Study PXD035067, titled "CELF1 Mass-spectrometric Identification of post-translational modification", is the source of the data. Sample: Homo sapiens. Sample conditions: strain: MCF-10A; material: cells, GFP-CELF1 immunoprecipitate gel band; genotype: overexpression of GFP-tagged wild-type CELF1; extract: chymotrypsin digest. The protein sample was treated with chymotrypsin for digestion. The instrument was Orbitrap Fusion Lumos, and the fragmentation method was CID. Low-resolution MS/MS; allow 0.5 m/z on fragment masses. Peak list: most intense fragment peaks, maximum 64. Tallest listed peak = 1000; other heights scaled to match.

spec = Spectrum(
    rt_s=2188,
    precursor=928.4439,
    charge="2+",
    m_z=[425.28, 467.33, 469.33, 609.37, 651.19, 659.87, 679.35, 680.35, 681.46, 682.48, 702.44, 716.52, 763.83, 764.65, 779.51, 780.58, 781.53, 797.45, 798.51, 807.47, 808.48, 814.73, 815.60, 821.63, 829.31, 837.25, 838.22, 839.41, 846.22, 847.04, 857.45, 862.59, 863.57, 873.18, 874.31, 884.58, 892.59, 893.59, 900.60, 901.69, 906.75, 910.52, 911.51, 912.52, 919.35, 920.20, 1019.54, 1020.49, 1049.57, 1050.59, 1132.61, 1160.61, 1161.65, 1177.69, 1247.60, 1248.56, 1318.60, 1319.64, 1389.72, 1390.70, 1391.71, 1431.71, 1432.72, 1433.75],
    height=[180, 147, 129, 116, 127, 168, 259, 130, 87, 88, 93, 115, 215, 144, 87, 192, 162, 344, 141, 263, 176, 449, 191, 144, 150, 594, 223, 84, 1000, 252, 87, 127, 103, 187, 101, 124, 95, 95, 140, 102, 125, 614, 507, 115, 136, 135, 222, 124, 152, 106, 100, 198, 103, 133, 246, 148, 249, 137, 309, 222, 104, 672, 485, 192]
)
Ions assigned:
425.28,y3
467.33,b4
609.37,y5
679.35,b6
680.35,b6 isotope
807.47,b7
808.48,b7 isotope
821.63,y14++
846.22,b15++
919.35,p-H2O++
1019.54,b9
1020.49,b9 isotope
1049.57,y9
1050.59,y9 isotope
1132.61,b10
1160.61,y10-NH3
1161.65,y10-NH3 isotope
1177.69,y10
1247.60,b11
1248.56,b11 isotope
1318.60,b12
1319.64,b12 isotope
1389.72,y12
1390.70,y12 isotope
1431.71,b13
1432.72,b13 isotope
Sequence: TLDHPDQPDLDAIKMF
Assignment confidence: near certain, 99%
Precursor mass error: -4.8 ppm; Share of listed intensity explained: 47%; Bonds covered: 10 of 15; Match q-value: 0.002; Source protein: CUGBP Elav-like family member 1 (CELF1, Q92879); Precursor neutral mass: 1854.873 Da; Specificity: one end was not made by the enzyme